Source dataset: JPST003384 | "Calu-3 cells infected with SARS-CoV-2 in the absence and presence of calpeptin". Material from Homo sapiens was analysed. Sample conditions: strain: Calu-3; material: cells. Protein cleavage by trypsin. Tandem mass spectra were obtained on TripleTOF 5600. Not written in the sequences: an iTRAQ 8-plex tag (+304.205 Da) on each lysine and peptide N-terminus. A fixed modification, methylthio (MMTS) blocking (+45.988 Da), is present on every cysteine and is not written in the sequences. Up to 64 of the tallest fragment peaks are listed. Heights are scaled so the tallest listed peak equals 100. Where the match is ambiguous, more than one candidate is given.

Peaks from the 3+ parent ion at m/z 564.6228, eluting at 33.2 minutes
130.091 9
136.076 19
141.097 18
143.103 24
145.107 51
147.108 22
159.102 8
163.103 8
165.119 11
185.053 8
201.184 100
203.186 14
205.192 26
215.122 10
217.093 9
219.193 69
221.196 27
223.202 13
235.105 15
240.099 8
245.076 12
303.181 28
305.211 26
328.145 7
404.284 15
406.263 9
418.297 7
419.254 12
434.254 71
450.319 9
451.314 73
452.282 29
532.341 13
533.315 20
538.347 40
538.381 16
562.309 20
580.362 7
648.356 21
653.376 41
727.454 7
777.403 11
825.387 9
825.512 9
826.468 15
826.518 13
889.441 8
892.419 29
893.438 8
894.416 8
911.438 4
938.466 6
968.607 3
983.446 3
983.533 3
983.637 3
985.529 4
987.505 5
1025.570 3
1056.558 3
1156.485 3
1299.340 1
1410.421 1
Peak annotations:
ion	m/z
y1	451.314
y2	538.347
y3	653.376
b1	434.254
b2	533.315
b3	648.356
b4	777.403
b5	892.419
a1	406.263
cleaved tag	305.211
Best match: EVDEDFDSK
Reliability: 99%
Also possible: none found
Modifications: only the fixed ones
Chemical formula: C59[13C]14H114N16[15N]2O27
Precursor error: -2.7 ppm
Share of listed intensity explained: 31%
Source protein: EF-hand domain-containing protein D2 (EFHD2, Q96C19)
Protein's organism: Homo sapiens
Residues the ladder does not order: none